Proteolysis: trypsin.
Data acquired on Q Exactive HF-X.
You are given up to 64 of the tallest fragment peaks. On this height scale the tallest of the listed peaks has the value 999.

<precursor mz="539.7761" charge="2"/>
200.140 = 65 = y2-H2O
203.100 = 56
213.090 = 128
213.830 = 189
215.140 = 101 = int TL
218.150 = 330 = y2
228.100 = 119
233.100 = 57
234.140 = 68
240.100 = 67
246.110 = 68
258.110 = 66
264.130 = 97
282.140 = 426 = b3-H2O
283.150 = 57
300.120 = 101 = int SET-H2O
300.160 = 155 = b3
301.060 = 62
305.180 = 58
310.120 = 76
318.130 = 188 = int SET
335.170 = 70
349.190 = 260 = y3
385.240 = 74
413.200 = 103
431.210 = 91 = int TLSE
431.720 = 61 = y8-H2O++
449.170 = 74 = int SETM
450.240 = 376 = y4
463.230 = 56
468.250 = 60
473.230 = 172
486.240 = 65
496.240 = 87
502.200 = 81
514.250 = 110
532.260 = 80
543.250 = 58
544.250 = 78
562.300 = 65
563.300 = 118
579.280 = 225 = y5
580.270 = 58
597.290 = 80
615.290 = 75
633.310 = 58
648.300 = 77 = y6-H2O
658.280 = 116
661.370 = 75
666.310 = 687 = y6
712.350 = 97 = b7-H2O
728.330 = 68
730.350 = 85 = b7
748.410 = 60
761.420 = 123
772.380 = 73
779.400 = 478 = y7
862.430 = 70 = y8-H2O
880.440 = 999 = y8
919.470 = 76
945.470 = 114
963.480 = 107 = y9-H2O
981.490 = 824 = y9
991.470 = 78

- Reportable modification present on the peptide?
  Negative.

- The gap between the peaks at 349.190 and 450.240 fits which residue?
  It works out to 101.050, which fits threonine (T) (residue mass 101.048).

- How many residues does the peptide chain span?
  Residues: 10.

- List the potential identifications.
  PTTLSETMAK
Conf.: near certain, 99%
Alternatives: none found